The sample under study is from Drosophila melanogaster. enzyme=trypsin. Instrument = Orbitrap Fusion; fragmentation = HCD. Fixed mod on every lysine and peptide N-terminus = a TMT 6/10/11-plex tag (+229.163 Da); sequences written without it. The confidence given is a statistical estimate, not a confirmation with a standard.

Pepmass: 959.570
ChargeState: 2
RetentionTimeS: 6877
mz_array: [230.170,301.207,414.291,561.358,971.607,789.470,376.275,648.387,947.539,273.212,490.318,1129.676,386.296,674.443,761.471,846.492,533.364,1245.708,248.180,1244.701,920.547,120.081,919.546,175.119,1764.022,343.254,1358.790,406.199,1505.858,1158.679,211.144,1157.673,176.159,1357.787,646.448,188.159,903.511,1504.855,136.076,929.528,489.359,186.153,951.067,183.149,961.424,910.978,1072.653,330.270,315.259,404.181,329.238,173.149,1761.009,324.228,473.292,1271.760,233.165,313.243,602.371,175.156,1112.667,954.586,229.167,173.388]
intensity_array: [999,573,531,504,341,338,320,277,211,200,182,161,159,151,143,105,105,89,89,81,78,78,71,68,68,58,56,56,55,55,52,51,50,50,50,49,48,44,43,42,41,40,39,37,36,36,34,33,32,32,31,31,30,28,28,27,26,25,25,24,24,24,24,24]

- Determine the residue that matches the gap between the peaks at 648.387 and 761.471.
  The separation is 113.084, consistent with leucine or isoleucine (L/I) at residue mass 113.084.

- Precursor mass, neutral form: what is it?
  1917.125 Da, where the mass equals 2 times (m/z − 1.00728).

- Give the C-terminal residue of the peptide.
  That is lysine (K).

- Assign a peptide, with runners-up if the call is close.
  {"AIFIDGTPLLSANK": 0.99}

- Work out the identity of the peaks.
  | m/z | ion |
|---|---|
| 376.275 | y1 |
| 490.318 | y2 |
| 648.387 | y4 |
| 761.471 | y5 |
| 971.607 | y7 |
| 1072.653 | y8 |
| 1129.676 | y9 |
| 1244.701 | y10 |
| 1504.855 | y12 |
| 301.207 | b1 |
| 414.291 | b2 |
| 561.358 | b3 |
| 674.443 | b4 |
| 789.470 | b5 |
| 846.492 | b6 |
| 947.539 | b7 |
| 1157.673 | b9 |
| 1357.787 | b11 |
| 473.292 | y2-NH3 |
| 954.586 | y7-NH3 |
| 929.528 | b7-H2O |
| 273.212 | a1 |
| 386.296 | a2 |
| 533.364 | a3 |
| 646.448 | a4 |
| 919.546 | a7 |
| 951.067 | precursor-NH3 2+ |
| 183.149 | internal-PL-CO |
| 211.144 | internal-PL |
| 324.228 | internal-PLL |
| 120.081 | F immonium |
| 230.170 | whole tag |
| 920.547 | a7 iso1 |
| 1158.679 | b9 iso1 |
| 1245.708 | y10 iso1 |
| 1358.790 | b11 iso1 |
| 1505.858 | y12 iso1 |

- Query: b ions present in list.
  b1, b2, b3, b4, b5, b6, b7, b9 and b11.

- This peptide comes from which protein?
  GH01794p (Rcd5, Q9VZJ3), residues 525 to 538.

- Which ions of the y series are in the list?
  y1, y2, y4, y5, y7, y8, y9, y10 and y12.

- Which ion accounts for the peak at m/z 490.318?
  mz=490.318; ion=y2; description=the last 2 residues (NK), charge 1+